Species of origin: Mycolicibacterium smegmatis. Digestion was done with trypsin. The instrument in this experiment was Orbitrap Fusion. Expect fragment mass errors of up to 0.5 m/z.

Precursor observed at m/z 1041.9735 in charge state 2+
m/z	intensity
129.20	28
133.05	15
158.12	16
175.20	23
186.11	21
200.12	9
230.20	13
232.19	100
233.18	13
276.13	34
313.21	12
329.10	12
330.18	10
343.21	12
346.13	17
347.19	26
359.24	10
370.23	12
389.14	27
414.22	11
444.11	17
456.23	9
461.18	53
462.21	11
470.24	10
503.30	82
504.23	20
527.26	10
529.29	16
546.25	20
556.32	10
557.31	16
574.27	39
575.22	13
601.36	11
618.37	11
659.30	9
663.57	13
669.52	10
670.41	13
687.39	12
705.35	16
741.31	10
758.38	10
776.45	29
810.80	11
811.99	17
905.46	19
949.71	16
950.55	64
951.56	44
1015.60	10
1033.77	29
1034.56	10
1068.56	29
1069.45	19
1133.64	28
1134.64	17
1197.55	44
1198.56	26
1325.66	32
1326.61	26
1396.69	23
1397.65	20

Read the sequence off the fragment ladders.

Neutral mass 2081.932 Da (precursor m/z 1041.9735, 2+).

y ladder, read from the C-terminal end, beginning with water plus a proton (19.018):
y1 175.20: +156.18 = R
y2 232.19: +56.99 = G
y3 347.19: +115.00 = D
y? 503.30: +156.11 = a gap that could be R, or G + V
y? 618.37: +115.07 = D
y? 705.35: +86.98 = S
y? 776.45: +71.10 = A
y? 905.46: +129.01 = E
y? 1068.56: +163.10 = Y
y? 1197.55: +128.99 = E
y? 1325.66: +128.11 = K/Q
y? 1396.69: +71.03 = A
From the final y ion to the full peptide (MH+): 686.25 = a gap that this step does not resolve

b series, N-terminal end first, starting from the mass of a proton (1.007):
b2 186.11: +185.10 = a gap that could be A + N, or G + K/Q
b3 346.13: +160.02 = C(+57.02)
b4 461.18: +115.05 = D
b5 574.27: +113.09 = L/I
b6 687.39: +113.12 = L/I
b7 758.38: +70.99 = A
b9 1015.60: +257.22 = a gap that could be A + W, or C(+57.02) + P, or E + K/Q, or R + T

That gives (185.10 Da)C(+57.02)DLLA(K/Q)EYEASD(156.11 Da)DGR; these steps do not settle the rest. L is written for L/I.

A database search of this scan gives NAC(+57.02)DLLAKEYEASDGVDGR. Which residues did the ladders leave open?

Gap 185.10 -> NA (185.080)
Gap 156.11 -> GV (156.090)
The whole peptide comes to 2081.932 Da, against 2081.932 measured.

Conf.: very high
Ion assignments: 232.19 = y2; 503.30 = y5; 461.18 = b4; 1197.55 = y11; 574.27 = b5; 1325.66 = y12; 1068.56 = y10; 776.45 = y8; 347.19 = y3; 1198.56 = y11 iso1; 1326.61 = y12 iso1; 1396.69 = y13; 175.20 = y1; 186.11 = b2; 1397.65 = y13 iso1; 504.23 = y5 iso1; 546.25 = a5; 1069.45 = y10 iso1; 905.46 = y9; 346.13 = b3; 444.11 = b4-NH3; 811.99 = y15++; 949.71 = y17++; 705.35 = y7; 158.12 = a2 or y1-NH3; 557.31 = b5-NH3; 670.41 = b6-NH3; 575.22 = b5 iso1; 663.57 = y12++; 329.10 = b3-NH3; 687.39 = b6; 601.36 = y6-NH3; 618.37 = y6; 462.21 = b4 iso1; 1015.60 = b9; 556.32 = b5-H2O; 741.31 = b7-NH3; 758.38 = b7; 659.30 = a6